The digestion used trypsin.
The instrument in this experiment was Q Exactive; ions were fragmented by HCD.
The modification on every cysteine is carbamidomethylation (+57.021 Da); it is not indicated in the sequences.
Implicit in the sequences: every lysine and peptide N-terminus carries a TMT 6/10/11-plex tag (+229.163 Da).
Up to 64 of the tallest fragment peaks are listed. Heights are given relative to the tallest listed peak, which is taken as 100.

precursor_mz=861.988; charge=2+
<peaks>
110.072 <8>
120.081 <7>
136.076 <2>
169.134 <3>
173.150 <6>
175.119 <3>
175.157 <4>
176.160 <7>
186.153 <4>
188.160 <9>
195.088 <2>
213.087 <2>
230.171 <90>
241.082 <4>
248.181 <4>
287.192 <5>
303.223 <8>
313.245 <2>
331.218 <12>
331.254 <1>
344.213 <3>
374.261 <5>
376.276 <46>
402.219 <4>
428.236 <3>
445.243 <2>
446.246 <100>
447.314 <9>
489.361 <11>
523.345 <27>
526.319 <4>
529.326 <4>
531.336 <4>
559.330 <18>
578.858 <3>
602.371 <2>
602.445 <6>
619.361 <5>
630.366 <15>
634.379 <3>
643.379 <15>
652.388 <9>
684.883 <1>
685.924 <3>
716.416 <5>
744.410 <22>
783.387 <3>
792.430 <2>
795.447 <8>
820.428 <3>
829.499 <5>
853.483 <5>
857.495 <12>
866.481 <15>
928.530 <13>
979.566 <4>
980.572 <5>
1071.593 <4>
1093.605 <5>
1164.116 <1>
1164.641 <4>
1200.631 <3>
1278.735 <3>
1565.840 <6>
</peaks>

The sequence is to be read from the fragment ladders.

In neutral form, the 2+ precursor at m/z 861.988 has a mass of 1721.961 Da.

y series (read from the C-terminus; start 19.018, water plus a proton):
y1 376.276: +357.258 = K(+229.16)
y2 523.345: +147.069 = F
y3 652.388: +129.043 = E
y4 795.447: +143.059 = E(+14.02)
y5 866.481: +71.034 = A
y6 979.566: +113.085 = L/I
y7 1093.605: +114.039 = N
y8 1164.641: +71.036 = A
The last y ion falls 558.33 short of MH+, which corresponds to a stretch of undetermined residues

Reading from the N-terminal end, the b series starts at a proton (1.007):
b1 331.218: +330.211 = T with the terminal +229.16
b2 446.246: +115.028 = D
b3 559.330: +113.084 = L/I
b4 630.366: +71.036 = A
b5 744.410: +114.044 = N
b6 857.495: +113.085 = L/I
b7 928.530: +71.035 = A
b8 1071.593: +143.063 = E(+14.02)
b9 1200.631: +129.038 = E
Between the last b ion and the whole peptide (MH+ - H2O): 504.33 = maybe F + K(+229.16); order not shown

The assignment is TDIANLAE(me)EFK, and calculation gives its mass as 1721.961 Da. The masses do not tell L from I, so that choice is not read from the ladders.

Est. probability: 90%
Identified fragments:
120.081  immonium F
230.171  whole tag
303.223  a1
331.218  b1
376.276  y1
428.236  b2-18
446.246  b2
523.345  y2
531.336  a3
559.330  b3
602.371  a4
630.366  b4
634.379  y3-18
652.388  y3
716.416  a5
744.410  b5
795.447  y4
829.499  a6
853.483  p-17^2
857.495  b6
866.481  y5
928.530  b7
979.566  y6
980.572  y6 13C
1071.593  b8
1093.605  y7
1164.641  y8
1200.631  b9